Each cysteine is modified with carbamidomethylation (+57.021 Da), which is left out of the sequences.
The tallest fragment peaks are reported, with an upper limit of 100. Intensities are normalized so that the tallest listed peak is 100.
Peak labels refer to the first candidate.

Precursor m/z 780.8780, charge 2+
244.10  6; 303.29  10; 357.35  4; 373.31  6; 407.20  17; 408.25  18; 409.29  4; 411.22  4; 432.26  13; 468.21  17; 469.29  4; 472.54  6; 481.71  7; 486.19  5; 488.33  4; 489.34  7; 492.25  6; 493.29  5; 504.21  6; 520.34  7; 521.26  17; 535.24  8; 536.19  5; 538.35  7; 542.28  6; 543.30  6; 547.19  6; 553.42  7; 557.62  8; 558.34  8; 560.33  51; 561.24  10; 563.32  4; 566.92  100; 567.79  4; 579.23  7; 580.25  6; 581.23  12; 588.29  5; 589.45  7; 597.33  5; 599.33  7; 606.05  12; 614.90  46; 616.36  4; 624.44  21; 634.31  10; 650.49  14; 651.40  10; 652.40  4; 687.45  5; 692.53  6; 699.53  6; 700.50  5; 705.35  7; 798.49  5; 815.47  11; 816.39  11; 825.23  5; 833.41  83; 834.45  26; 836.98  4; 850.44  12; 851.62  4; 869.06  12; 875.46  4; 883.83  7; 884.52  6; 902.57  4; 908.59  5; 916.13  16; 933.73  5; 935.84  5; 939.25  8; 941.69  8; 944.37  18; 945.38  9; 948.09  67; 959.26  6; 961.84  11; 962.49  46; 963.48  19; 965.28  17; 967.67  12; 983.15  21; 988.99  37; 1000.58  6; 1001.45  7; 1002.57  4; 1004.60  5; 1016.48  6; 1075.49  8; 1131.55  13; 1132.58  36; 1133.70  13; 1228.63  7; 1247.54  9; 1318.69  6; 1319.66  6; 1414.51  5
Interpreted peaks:
y2 303.29
y3 432.26
y4 560.33
y7 833.41
y8 962.49
y8 2+ 481.71
y9 1075.49
y9 2+ 538.35
y10 1132.58
y10 2+ 566.92
y11 1247.54
y11 2+ 624.44
y12 1318.69
b5 486.19
b6 599.33
b10 1001.45
y4-H2O 542.28
y4-NH3 543.30
y7-H2O 815.47
y7-NH3 816.39
y7-H2O 2+ 408.25
y8-H2O 944.37
b4-H2O 411.22
b5-H2O 468.21
b6-H2O 581.23
b5-H2O isotope 469.29
y4 isotope 561.24
y7 isotope 834.45
y8-H2O isotope 945.38
y8 isotope 963.48
b10 isotope 1002.57
y10 isotope 1133.70
y12 isotope 1319.66
Ranked matches:
1. ELADGLEGTDQERK | 0.99
Modified residues: none; Calculated mass: 1559.7427 Da; Mass error: -0.8 ppm; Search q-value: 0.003; Protein: JmjC domain-containing protein (B9G79_01190, A0A1Z3N474); Taxon: Bdellovibrio bacteriovorus; Neutral mass: 1559.741 Da

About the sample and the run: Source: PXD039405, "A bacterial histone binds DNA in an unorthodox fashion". The protein sample was treated with trypsin for digestion. For these spectra the fragmentation method was CID. Fragment masses are of low resolution, good to about 0.5 m/z.